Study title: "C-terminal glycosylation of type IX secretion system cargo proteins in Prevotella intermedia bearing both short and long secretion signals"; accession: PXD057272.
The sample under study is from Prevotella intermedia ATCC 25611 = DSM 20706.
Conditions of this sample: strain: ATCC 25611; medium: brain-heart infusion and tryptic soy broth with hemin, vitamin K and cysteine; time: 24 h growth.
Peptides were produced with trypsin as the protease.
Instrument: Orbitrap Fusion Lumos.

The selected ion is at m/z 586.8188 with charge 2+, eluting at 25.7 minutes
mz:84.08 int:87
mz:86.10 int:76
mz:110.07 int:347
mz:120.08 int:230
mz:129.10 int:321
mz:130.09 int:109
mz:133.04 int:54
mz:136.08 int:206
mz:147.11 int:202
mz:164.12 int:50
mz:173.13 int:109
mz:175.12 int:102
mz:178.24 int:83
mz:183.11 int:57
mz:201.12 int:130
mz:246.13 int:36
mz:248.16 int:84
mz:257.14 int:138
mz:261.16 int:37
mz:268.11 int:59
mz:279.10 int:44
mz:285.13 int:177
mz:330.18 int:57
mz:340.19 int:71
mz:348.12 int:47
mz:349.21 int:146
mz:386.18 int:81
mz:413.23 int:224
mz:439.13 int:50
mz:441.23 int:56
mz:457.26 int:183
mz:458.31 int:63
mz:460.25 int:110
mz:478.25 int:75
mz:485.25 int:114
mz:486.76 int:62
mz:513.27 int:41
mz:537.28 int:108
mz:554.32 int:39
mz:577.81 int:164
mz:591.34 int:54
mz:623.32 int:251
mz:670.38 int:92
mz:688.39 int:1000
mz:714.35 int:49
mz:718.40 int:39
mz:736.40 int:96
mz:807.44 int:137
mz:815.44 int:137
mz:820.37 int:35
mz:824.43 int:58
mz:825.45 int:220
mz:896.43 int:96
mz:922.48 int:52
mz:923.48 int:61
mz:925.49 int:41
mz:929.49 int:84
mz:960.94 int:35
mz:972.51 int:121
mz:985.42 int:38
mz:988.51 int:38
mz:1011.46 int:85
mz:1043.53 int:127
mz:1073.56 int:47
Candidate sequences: {"VTFHPIETTK": 0.99}
Precursor error: -0.6 ppm
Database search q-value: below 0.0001
Peak identities:
m/z 84.08: imm(K-17)
m/z 86.10: imm(L/I)
m/z 110.07: imm(H)
m/z 120.08: imm(F)
m/z 129.10: y1-18
m/z 130.09: y1-17
m/z 147.11: y1
m/z 173.13: a2
m/z 183.11: b2-18
m/z 201.12: b2
m/z 248.16: y2
m/z 257.14: internal-FH-28
m/z 285.13: internal-FH
m/z 330.18: b3-18
m/z 340.19: internal-PIE
m/z 349.21: y3
m/z 386.18: internal-TFH
m/z 413.23: y7(2+)
m/z 441.23: internal-PIET
m/z 457.26: a4
m/z 478.25: y4
m/z 485.25: b4
m/z 486.76: y8(2+)
m/z 537.28: y9(2+)
m/z 577.81: prec-18(2+)
m/z 591.34: y5
m/z 670.38: y6-18
m/z 688.39: y6
m/z 807.44: y7-18
m/z 824.43: b7
m/z 825.45: y7
m/z 972.51: y8
m/z 1073.56: y9
Probable co-eluting peptide: YDC[Carbamidomethyl]IYGGAQK (2+), giving b2 279.10, b3 439.13, y5 460.25, y6 623.32, y7 736.40, y8 896.43, y9 1011.46